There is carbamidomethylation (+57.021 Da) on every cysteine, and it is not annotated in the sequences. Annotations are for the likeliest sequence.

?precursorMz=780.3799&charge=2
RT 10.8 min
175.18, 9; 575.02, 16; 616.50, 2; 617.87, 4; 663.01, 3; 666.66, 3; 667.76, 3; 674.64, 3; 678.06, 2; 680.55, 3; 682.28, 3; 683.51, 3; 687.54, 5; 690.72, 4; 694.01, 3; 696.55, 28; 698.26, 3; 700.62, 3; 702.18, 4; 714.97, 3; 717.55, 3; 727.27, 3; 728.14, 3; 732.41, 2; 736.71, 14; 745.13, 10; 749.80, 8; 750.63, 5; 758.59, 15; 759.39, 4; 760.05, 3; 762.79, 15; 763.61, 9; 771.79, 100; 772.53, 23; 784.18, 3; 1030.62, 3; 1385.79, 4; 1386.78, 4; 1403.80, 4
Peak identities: 175.18 (y1), 575.02 (y11^2+), 616.50 (y6-NH3), 687.54 (y14-H2O^2+), 696.55 (y14^2+), 698.26 (b8), 717.55 (y7-NH3), 745.13 (y15^2+), 771.79 (parent-H2O^2+), 1030.62 (y10-NH3), 1385.79 (b15), 1386.78 (b15 M+1)
Candidate: APGGETGQQTGTSGRR, very likely, 90%
Elemental formula: C60H102N24O25
Mass error: +0.3 ppm
Matched intensity: 55%
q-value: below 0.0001
Protein match: Rhoptry kinase family protein ROP39 (ROP39, S8F1L0)
Protein positions: 245-260
Species: Toxoplasma gondii
Measured neutral mass: 1558.745 Da

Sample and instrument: The material is from Toxoplasma gondii. Peptides were produced with trypsin as the protease. The mass spectrometer used for acquisition was Orbitrap Eclipse. MS2 resolution: low (0.5 m/z tolerance).